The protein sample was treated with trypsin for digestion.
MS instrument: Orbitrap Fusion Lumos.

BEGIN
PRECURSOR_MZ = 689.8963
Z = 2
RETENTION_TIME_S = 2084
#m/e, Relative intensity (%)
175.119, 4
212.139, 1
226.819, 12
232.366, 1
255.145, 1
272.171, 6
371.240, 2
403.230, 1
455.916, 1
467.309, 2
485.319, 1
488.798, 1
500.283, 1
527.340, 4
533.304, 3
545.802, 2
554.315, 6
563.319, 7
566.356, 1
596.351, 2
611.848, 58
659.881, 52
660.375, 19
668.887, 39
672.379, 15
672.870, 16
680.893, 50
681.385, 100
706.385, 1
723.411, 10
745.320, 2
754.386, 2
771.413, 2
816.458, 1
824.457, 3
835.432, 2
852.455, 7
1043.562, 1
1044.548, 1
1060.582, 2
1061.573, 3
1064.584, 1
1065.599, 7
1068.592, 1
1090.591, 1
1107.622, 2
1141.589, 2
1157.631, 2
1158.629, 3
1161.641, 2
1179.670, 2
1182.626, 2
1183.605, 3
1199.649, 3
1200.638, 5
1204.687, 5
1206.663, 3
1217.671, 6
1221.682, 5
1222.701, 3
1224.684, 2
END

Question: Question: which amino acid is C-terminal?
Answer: Arginine (R)

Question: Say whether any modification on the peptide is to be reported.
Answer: Yes, specifically a TMTpro tag on the N-terminus.

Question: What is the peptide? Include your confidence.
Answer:
1) (tmtpro)-FRDEVRPR (good)

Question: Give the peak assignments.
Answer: {"precursor-NH3++": 681.385, "precursor-H2O++": 680.893, "b3+": 723.411, "b4+": 852.455, "b6++": 554.315, "y2+": 272.171, "b7+": 1204.687, "y1+": 175.119, "y4+": 527.340, "a4+": 824.457, "b6+": 1107.622, "b6-NH3++": 545.802, "y6-NH3+": 754.386, "y6+": 771.413, "b4-NH3+": 835.432, "b3-NH3+": 706.385, "b6-NH3+": 1090.591, "y2-NH3+": 255.145}

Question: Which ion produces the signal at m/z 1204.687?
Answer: Identity of m/z 1204.687: b7+ - the first 7 residues (FRDEVRP), charge 1+.

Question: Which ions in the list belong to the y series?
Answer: y1, y2, y4 and y6.

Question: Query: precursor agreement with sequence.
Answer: The deviation from the calculated m/z of 689.8974 is -1.5 ppm.